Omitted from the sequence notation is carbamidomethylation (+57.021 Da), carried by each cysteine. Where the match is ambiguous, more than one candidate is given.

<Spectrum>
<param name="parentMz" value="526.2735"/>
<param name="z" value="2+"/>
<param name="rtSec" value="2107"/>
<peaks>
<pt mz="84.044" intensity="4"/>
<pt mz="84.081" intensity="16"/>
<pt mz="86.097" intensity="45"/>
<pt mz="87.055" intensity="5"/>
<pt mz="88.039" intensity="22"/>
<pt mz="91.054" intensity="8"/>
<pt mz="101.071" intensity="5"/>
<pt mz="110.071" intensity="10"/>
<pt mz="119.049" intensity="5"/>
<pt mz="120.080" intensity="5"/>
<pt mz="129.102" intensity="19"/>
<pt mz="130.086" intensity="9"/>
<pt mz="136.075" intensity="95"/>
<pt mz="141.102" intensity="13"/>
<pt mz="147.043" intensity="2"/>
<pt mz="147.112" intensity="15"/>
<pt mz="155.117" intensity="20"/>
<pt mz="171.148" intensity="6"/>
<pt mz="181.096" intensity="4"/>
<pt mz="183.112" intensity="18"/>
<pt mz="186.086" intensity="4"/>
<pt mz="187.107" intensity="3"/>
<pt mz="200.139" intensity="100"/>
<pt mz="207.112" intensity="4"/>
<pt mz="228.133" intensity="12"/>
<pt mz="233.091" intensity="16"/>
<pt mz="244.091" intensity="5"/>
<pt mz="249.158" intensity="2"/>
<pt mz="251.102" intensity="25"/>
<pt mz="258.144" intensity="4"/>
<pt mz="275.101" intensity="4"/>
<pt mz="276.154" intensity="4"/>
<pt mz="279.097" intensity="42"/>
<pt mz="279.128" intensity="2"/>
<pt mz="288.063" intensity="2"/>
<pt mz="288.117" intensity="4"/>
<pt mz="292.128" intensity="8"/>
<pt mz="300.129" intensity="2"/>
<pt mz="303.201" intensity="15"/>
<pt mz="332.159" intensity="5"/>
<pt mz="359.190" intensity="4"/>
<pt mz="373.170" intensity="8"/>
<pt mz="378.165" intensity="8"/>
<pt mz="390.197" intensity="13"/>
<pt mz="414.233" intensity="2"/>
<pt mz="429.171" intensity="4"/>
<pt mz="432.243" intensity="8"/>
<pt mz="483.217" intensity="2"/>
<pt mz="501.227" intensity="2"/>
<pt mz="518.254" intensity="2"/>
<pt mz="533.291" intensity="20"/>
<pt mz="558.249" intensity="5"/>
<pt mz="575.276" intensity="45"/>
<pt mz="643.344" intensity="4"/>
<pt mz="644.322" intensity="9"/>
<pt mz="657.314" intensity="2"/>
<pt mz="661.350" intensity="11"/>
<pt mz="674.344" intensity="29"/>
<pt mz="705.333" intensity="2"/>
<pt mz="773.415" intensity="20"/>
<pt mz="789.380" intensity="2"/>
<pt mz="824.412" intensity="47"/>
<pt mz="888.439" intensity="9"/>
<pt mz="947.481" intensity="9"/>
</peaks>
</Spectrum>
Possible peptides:
1) NIYQTEGVK (confident)
Modified residues: none
Calculated mass: 1050.5346 Da
Bond coverage: 6 of 8
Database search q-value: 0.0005
Source protein: SLC25A33_36 (MEDL_47110, A0A8S3TXB3)
Residues: 187-195
Taxon: Mytilus edulis
Measured neutral mass: 1050.532 Da
Order not fixed by the main ion series: N1-I2, G7-V8
Peak annotations:
* 84.04 = Imm-E-H2O
* 84.08 = Imm-K-NH3
* 86.10 = Imm-L/I
* 87.06 = a1
* 101.07 = Imm-Q
* 129.10 = y1-H2O
* 130.09 = y1-NH3
* 136.08 = Imm-Y
* 147.11 = y1
* 200.14 = a2
* 228.13 = b2
* 258.14 = y5-H2O 2+
* 288.12 = TEG internal
* 292.13 = YQ internal
* 303.20 = y3
* 414.23 = y4-H2O
* 432.24 = y4
* 533.29 = y5
* 643.34 = y6-H2O
* 644.32 = y6-NH3
* 661.35 = y6
* 824.41 = y7

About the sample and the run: Taxonomy: Mytilus edulis. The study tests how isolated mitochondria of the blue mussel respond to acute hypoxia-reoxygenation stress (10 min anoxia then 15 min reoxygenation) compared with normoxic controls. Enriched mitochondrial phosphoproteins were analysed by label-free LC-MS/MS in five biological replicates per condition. The sample: material: digestive gland mitochondria; extract: phosphoprotein enrichment; treatment: normoxic control. Proteins were cut into peptides with trypsin. Spectrometer: Q Exactive.